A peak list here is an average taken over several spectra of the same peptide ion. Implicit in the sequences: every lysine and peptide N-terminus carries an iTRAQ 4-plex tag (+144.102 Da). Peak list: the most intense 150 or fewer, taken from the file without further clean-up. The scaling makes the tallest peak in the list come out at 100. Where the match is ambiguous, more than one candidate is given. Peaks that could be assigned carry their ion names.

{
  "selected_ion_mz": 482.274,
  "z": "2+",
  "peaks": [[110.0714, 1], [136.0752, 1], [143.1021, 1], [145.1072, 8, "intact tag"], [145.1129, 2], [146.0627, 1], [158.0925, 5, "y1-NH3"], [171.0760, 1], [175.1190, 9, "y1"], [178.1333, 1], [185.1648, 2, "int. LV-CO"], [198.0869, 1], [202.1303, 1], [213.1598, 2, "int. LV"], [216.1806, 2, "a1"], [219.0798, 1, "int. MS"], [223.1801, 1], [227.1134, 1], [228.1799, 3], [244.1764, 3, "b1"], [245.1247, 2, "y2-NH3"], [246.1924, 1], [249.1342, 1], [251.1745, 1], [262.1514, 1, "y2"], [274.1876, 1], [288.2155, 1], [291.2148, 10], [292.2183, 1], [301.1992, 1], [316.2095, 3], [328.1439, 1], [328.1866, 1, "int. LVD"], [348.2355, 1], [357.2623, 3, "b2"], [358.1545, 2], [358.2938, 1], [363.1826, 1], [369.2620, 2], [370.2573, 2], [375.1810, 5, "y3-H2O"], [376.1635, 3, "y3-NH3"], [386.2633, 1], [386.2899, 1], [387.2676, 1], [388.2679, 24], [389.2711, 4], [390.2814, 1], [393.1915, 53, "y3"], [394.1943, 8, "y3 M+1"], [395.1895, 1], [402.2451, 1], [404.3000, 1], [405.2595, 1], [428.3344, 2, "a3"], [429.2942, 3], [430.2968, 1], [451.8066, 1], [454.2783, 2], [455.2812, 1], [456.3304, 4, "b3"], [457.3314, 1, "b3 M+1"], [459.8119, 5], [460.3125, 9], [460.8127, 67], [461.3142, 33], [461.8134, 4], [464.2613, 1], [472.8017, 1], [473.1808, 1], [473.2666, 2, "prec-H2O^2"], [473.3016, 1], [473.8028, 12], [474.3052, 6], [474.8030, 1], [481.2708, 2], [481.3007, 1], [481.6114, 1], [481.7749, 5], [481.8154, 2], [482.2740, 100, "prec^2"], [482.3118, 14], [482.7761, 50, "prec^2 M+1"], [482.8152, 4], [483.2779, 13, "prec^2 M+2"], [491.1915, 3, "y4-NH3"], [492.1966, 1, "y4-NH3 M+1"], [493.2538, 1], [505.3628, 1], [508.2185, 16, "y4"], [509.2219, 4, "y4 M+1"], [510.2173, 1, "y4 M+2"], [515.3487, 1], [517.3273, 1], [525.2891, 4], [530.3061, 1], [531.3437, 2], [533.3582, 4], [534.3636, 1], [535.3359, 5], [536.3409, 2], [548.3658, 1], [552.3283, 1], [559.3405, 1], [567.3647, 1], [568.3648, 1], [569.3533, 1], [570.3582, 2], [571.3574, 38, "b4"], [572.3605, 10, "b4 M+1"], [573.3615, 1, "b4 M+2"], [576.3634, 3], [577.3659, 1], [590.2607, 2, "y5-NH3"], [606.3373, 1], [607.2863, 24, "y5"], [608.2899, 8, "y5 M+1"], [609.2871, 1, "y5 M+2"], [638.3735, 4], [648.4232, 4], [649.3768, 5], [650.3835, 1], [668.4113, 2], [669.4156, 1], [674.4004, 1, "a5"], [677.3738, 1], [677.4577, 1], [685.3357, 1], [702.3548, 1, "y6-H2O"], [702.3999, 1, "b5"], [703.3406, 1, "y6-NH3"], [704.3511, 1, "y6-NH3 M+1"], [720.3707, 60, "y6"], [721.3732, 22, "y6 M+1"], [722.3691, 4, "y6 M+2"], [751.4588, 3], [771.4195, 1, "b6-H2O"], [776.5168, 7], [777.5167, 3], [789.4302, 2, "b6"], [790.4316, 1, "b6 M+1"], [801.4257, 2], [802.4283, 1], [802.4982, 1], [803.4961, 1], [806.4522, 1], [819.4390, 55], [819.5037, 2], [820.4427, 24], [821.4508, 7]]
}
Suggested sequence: VLVDMSR
Confidence in the match: 0.99
PTMs: only the fixed ones
Calculated mass: 962.5341 Da
Explained intensity: 54%
Bond coverage: 6 of 6
Order taken from the database: none

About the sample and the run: The biological source of the sample is Plasmodium falciparum. Fragmentation was done with HCD.